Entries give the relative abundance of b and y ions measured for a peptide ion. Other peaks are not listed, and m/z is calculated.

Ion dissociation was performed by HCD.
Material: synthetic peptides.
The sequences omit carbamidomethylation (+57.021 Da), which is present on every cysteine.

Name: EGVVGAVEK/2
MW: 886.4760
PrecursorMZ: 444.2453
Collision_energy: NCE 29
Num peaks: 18
147.113 8 y1
187.071 15 b2
223.634 1 y4(2+)
276.155 16 y2
286.140 8 b3
301.679 9 y6(2+)
351.213 1 y7(2+)
375.224 10 y3
379.724 1 y8(2+)
385.208 1 b4
442.230 1 b5
446.261 8 y4
503.282 100 y5
513.267 1 b6
602.351 39 y6
612.335 1 b7
701.419 4 y7
758.441 3 y8

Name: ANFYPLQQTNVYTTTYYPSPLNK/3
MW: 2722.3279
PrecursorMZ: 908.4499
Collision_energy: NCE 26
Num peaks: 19
147.113 20 y1
186.087 36 b2
333.156 68 b3
471.293 36 y4
496.219 31 b4
593.272 10 b5
655.377 100 y6
818.441 80 y7
834.414 12 b7
962.473 21 b8
981.504 36 y8
1009.497 29 y17(2+)
1082.552 28 y9
1114.565 16 y19(2+)
1183.599 25 y10
1276.632 17 b11
1284.647 25 y11
1447.710 19 y12
1660.822 13 y14

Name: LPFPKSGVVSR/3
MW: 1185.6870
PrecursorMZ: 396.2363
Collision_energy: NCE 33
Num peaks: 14
175.119 56 y1
211.144 8 b2
262.151 13 y2
358.213 3 b3
361.219 25 y3
366.722 18 y7(2+)
415.248 73 y8(2+)
460.288 5 y4
488.782 27 y9(2+)
517.309 23 y5
537.309 5 y10(2+)
604.341 100 y6
732.436 35 y7
829.489 61 y8

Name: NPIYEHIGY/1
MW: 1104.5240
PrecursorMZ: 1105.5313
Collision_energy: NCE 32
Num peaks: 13
212.103 11 b2
325.187 45 b3
352.187 4 y3
488.250 20 b4
489.246 60 y4
617.293 43 b5
618.288 16 y5
754.352 100 b6
781.352 26 y6
867.436 48 b7
894.436 4 y7
924.457 13 b8
991.488 11 y8

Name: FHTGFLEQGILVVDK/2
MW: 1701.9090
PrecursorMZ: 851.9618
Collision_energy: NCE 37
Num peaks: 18
147.113 22 y1
262.140 26 y2
285.135 100 b2
361.208 19 y3
386.182 10 b3
443.204 3 b4
460.277 12 y4
509.243 6 b9(2+)
573.361 12 y5
590.272 6 b5
703.356 6 b6
743.466 6 y7
832.399 7 b7
960.457 3 b8
1017.479 16 b9
1130.563 15 b10
1243.647 8 b11
1418.789 5 y13

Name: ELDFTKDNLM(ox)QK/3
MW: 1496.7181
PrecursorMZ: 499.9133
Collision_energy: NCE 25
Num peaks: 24
147.113 4 y1
211.607 1 y3(2+)
243.134 6 b2
268.149 3 y4(2+)
275.171 4 y2
325.171 1 y5(2+)
358.161 1 b3
382.684 1 y6(2+)
422.207 18 y3
446.731 24 y7(2+)
482.225 3 b8(2+)
497.255 97 y8(2+)
505.229 1 b4
535.291 6 y4
570.790 55 y9(2+)
606.277 1 b5
628.303 100 y10(2+)
649.334 4 y5
684.845 4 y11(2+)
764.361 8 y6
849.399 1 b7
892.456 2 y7
963.442 1 b8
993.503 1 y8

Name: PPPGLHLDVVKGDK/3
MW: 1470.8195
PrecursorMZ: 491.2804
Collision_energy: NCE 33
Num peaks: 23
147.113 17 y1
195.113 8 b2
262.140 5 y2
300.169 16 b6(2+)
319.161 28 y3
323.200 2 y6(2+)
380.714 2 y7(2+)
414.224 14 b8(2+)
437.256 6 y8(2+)
447.256 18 y4
462.271 19 b5
463.758 3 b9(2+)
505.785 10 y9(2+)
546.325 14 y5
590.838 9 y11(2+)
599.330 14 b6
639.364 100 y12(2+)
645.393 17 y6
687.891 81 y13(2+)
760.420 29 y7
827.441 2 b8
873.504 18 y8
1010.563 9 y9

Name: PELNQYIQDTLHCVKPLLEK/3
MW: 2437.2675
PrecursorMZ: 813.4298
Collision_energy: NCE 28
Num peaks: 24
147.113 20 y1
227.103 100 b2
276.155 8 y2
340.187 47 b3
389.239 9 y3
454.230 24 b4
562.318 21 y9(2+)
582.288 22 b5
599.376 36 y5
669.384 26 y11(2+)
726.859 25 b12(2+)
745.352 21 b6
790.927 23 y13(2+)
847.469 54 y14(2+)
856.409 24 b14(2+)
858.436 15 b7
929.001 68 y15(2+)
986.570 25 y8
993.030 25 y16(2+)
1050.051 56 y17(2+)
1101.521 14 b9
1106.593 88 y18(2+)
1123.629 17 y9
1171.115 23 y19(2+)

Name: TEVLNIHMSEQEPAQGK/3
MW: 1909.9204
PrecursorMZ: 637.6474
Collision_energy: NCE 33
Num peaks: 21
147.113 20 y1
204.134 24 y2
231.098 100 b2
250.645 5 y5(2+)
315.166 12 y6(2+)
330.166 15 b3
332.193 10 y3
403.230 6 y4
500.283 54 y5
621.283 24 y11(2+)
629.325 22 y6
677.825 4 y12(2+)
734.846 13 y13(2+)
757.384 6 y7
791.388 27 y14(2+)
840.922 21 y15(2+)
886.427 5 y8
905.444 5 y16(2+)
973.458 18 y9
1104.499 13 y10
1241.558 10 y11

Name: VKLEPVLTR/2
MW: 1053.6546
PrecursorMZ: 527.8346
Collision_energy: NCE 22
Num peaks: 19
175.119 2 y1
228.171 54 b2
276.167 1 y2
293.190 1 y5(2+)
341.255 11 b3
389.251 1 y3
390.255 1 b7(2+)
414.253 1 y7(2+)
470.297 22 b4
478.300 34 y8(2+)
488.319 1 y4
567.350 1 b5
585.372 56 y5
666.419 1 b6
714.414 29 y6
779.503 1 b7
827.499 100 y7
880.550 1 b8
955.594 1 y8

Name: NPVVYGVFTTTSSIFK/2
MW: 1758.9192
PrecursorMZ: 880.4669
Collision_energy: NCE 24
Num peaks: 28
147.113 4 y1
212.103 29 b2
294.181 11 y2
311.171 97 b3
407.265 2 y3
410.240 87 b4
494.297 6 y4
516.274 1 y9(2+)
573.303 24 b5
581.329 4 y5
630.325 13 b6
675.851 3 y12(2+)
682.377 6 y6
725.385 1 y13(2+)
729.393 18 b7
783.425 10 y7
823.445 12 y15(2+)
876.461 6 b8
884.472 22 y8
977.509 3 b9
1031.541 52 y9
1078.557 1 b10
1130.609 16 y10
1187.631 67 y11
1266.636 1 b12
1350.694 100 y12
1449.762 45 y13
1548.831 5 y14

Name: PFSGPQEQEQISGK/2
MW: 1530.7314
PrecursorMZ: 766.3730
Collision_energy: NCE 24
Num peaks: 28
147.113 9 y1
204.134 29 y2
245.128 70 b2
291.166 91 y3
332.160 55 b3
389.182 24 b4
404.250 26 y4
532.309 18 y5
572.286 24 y10(2+)
600.796 23 y11(2+)
614.293 14 b6
644.312 76 y12(2+)
661.352 21 y6
717.847 53 y13(2+)
743.336 19 b7
789.410 34 y7
871.394 11 b8
918.453 25 y8
1000.437 16 b9
1046.511 7 y9
1128.496 18 b10
1143.564 49 y10
1200.585 60 y11
1241.580 37 b11
1287.618 100 y12
1328.612 10 b12
1385.633 3 b13
1434.686 8 y13

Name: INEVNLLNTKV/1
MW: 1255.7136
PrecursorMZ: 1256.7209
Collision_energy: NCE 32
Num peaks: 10
228.134 83 b2
246.181 26 y2
347.229 19 y3
357.177 100 b3
456.245 31 b4
461.272 42 y4
570.288 54 b5
574.356 24 y5
683.372 48 b6
801.483 12 y7

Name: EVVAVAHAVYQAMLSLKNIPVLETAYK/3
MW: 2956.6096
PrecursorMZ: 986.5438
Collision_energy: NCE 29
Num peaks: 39
147.113 18 y1
229.118 50 b2
310.176 60 y2
328.187 42 b3
381.213 31 y3
389.216 5 b8(2+)
399.224 75 b4
482.261 30 y4
498.292 25 b5
520.282 7 b10(2+)
569.329 18 b6
584.311 22 b11(2+)
611.304 21 y5
619.830 39 b12(2+)
638.369 8 y11(2+)
685.350 5 b13(2+)
706.388 25 b7
724.388 16 y6
738.427 5 y13(2+)
741.892 5 b14(2+)
777.425 25 b8
785.408 5 b15(2+)
876.494 27 b9
920.509 100 y8
963.019 7 b18(2+)
1019.561 10 b19(2+)
1033.593 15 y9
1039.557 9 b10
1041.569 8 y18(2+)
1091.103 6 y19(2+)
1126.622 8 y20(2+)
1147.636 43 y10
1167.616 17 b11
1195.151 9 y21(2+)
1230.670 12 y22(2+)
1238.653 20 b12
1275.731 22 y11
1369.693 8 b13
1475.847 9 y13